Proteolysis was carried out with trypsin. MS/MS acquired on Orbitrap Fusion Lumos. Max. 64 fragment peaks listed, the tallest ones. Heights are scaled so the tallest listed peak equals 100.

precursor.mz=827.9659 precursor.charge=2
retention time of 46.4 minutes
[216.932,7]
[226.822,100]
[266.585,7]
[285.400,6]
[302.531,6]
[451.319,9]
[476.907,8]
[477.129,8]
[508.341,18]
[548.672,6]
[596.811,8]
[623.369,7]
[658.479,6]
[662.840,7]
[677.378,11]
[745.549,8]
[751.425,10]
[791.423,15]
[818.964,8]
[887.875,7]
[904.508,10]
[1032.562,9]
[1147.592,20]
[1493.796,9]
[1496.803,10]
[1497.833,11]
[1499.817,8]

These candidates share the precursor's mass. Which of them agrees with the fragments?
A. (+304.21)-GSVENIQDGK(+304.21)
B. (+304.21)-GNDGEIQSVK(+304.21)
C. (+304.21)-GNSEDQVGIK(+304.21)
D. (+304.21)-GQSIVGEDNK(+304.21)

Option A.

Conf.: 99%
Explained peaks: 451.319 y1; 508.341 y2; 623.369 y3; 677.378 b4; 751.425 y4; 791.423 b5; 818.964 precursor-H2O²⁺; 904.508 b6; 1032.562 b7; 1147.592 b8